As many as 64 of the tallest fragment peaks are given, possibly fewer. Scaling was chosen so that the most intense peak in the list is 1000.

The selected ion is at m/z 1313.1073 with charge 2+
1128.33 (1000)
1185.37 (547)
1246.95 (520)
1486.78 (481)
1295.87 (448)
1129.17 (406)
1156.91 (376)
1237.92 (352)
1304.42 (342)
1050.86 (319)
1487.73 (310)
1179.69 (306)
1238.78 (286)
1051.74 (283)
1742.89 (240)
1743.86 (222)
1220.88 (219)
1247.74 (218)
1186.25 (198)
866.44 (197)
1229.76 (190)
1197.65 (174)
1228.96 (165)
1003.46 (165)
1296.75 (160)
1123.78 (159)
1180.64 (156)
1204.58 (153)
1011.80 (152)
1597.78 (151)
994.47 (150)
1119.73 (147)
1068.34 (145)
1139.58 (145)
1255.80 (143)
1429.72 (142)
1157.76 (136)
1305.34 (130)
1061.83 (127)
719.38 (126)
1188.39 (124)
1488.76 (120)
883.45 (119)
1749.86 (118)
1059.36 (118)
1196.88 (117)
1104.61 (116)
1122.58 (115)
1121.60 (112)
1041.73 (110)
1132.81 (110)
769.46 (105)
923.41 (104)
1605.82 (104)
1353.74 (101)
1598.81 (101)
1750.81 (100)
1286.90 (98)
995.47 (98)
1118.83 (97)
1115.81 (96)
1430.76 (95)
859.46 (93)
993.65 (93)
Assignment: QGAGGPGPGGFGAQGPKGGSGSGPTIEEVD
Confidence: confident
Modifications: none
Precursor error: -3.9 ppm
Share of listed intensity explained: 55%
Backbone bonds with an ion: 12 of 29
Measured neutral mass: 2624.200 Da
Order taken from the database: Q1-G2, P6-G7, P8-F11, G12-Q14, P16-K17, G18-S20, G21-S22, G23-V29
Identified fragments:
719.38 → b10-NH3
859.46 → y8
866.44 → b11-NH3
883.45 → b11
923.41 → b12-NH3
993.65 → b13-H2O or y22-H2O^2
994.47 → b13-NH3
995.47 → b13-NH3 M+1
1003.46 → y10
1050.86 → y23^2
1121.60 → b14-H2O
1122.58 → b14-NH3
1128.33 → y25^2
1139.58 → b14
1156.91 → y26^2
1185.37 → y27^2
1204.58 → y13
1220.88 → y28^2
1246.95 → b29^2
1304.42 → prec-H2O^2
1429.72 → y15
1430.76 → y15 M+1
1486.78 → y16
1487.73 → y16 M+1
1597.78 → y17-NH3
1598.81 → y17-NH3 M+1
1605.82 → b20-NH3
1742.89 → y19
1743.86 → y19 M+1
1749.86 → b22-NH3
1750.81 → b22-NH3 M+1

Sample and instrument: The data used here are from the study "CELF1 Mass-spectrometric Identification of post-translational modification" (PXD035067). This sample is of Homo sapiens origin. GFP-trap immunoprecipitation of GFP-CELF1, SDS-PAGE gel excision (50-120 kDa), trypsin or chymotrypsin digestion; nano-LC C18 45 min gradient, Orbitrap Fusion Lumos DDA top 30, CID ion trap MS/MS; Mascot search with phospho and GlyGly modifications. Conditions of this sample: strain: MCF-10A; material: cells, GFP-CELF1 immunoprecipitate gel band; genotype: overexpression of GFP-tagged wild-type CELF1; extract: chymotrypsin digest. Proteolytic enzyme: chymotrypsin. Mass spectrometer Orbitrap Fusion Lumos, fragmentation CID. Fragment masses are of low resolution, good to about 0.5 m/z.